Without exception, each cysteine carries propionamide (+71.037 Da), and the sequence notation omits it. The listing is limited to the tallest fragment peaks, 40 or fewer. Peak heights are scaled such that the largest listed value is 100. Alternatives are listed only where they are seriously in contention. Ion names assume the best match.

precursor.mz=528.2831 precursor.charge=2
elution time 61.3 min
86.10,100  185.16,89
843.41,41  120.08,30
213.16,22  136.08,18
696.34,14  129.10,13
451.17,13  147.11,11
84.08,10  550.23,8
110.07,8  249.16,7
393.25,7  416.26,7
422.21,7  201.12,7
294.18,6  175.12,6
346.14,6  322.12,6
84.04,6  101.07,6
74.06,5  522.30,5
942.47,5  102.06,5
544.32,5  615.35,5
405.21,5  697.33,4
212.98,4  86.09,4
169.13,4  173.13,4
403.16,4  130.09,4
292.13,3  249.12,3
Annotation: 86.10: imm. L/I | 185.16: a_2 | 843.41: y_6 | 120.08: imm. F | 213.16: b_2 | 696.34: y_5 | 129.10: y_1-H2O | 451.17: int. FCE | 147.11: y_1 | 84.08: imm. K-NH3 | 550.23: int. VFCE | 393.25: y_3 | 422.21: y_6++ | 294.18: y_2 | 322.12: int. FC | 84.04: imm. E-H2O | 942.47: y_7 | 102.06: imm. E | 130.09: y_1-NH3
Top hit: LVFCEVFK (confidence 99%)
Error: -0.5 ppm; Explained intensity: 77%; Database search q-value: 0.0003; Residues whose order the peaks leave open: C4-E5

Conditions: The sample was sourced from Bos taurus. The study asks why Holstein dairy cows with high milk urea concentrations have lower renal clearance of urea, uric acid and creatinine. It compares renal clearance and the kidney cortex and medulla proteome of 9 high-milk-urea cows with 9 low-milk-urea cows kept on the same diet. Conditions of this sample: strain: German Holstein; material: kidney cortex and medulla; medium: total mixed ration, 15% crude protein. Digested with trypsin. The instrument used was Q Exactive HF.